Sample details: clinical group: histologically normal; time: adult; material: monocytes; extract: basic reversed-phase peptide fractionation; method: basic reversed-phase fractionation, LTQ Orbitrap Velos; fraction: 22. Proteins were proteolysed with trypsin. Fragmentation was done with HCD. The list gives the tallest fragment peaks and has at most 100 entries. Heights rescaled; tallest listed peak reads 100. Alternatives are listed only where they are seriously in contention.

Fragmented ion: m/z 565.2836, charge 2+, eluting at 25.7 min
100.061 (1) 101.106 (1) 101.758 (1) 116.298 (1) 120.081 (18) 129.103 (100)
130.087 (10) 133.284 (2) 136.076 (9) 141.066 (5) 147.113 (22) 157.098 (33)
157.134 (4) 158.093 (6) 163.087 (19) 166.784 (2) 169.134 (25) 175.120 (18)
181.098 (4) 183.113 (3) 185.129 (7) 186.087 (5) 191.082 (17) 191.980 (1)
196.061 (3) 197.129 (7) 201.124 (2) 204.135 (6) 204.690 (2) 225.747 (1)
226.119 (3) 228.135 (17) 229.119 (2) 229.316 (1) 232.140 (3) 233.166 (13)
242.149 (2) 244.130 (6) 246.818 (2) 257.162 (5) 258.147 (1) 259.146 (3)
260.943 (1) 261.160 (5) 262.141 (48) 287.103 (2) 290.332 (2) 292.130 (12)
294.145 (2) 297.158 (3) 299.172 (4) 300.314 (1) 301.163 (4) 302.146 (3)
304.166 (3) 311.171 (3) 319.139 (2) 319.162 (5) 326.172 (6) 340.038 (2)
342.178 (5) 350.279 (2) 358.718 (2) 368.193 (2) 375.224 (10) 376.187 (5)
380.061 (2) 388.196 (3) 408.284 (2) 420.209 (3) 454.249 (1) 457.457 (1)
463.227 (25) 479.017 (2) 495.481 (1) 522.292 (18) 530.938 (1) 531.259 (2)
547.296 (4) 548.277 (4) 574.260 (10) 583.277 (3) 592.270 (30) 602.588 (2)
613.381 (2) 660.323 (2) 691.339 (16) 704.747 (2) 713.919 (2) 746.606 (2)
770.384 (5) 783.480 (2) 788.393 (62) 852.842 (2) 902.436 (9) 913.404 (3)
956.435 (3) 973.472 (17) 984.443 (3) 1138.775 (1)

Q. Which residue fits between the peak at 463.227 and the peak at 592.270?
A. The interval measures 129.043 and matches glutamate (E), residue mass 129.043.

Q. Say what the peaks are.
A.
m/z 175.120: y(1) +R
m/z 232.140: y(2) +G
m/z 463.227: y(5) +GSS
m/z 592.270: y(6) +E
m/z 691.339: y(7) +V
m/z 788.393: y(8) +P
m/z 902.436: y(9) +N
m/z 973.472: y(10) +A
m/z 157.098: b(1) +[Carbamyl]-I
m/z 228.135: b(2) +A
m/z 342.178: b(3) +N
m/z 158.093: y(1)-17
m/z 301.163: y(3)-18
m/z 302.146: y(3)-17
m/z 388.196: y(4)-18
m/z 574.260: y(6)-18
m/z 770.384: y(8)-18
m/z 129.103: a(1)
m/z 169.134: int(PV-28)
m/z 186.087: int(AN)
m/z 197.129: int(PV)
m/z 201.124: int(VE-28)
m/z 229.119: int(VE)
m/z 311.171: int(NPV)
m/z 326.172: int(PVE)

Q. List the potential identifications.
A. [Carbamyl]-IANPVEGSSGR, confident, 99%